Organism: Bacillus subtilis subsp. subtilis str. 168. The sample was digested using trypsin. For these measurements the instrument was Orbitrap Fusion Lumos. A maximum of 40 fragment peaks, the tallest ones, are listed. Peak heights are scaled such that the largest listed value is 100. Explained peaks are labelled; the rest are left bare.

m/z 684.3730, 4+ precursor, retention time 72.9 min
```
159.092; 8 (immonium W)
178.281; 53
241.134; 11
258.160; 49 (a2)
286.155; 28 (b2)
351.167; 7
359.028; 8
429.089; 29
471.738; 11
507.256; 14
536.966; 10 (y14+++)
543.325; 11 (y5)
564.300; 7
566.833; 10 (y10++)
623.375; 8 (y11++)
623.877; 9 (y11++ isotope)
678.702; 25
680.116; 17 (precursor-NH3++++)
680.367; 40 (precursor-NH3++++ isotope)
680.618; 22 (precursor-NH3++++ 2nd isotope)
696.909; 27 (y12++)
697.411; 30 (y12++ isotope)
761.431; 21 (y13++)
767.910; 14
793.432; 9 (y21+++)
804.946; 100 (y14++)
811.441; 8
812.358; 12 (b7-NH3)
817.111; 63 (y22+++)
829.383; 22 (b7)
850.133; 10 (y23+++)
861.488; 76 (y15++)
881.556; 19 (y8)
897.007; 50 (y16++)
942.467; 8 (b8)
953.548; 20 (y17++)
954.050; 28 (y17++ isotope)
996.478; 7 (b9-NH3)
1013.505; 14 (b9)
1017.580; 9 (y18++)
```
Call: WVANTEQIAISEFLNHPLKPLSAR (prob. 0.99)
Modifications: none; Calculated mass: 2733.4602 Da; Precursor error: +1.0 ppm; Bonds covered: 14 of 23; Protein match: Type II methyltransferase M2.BsuMI (ydiP, O34680); Protein positions: 330-353; Species: Bacillus subtilis; Order taken from the database: N4-E6, N15-H16, P17-K19, P20-R24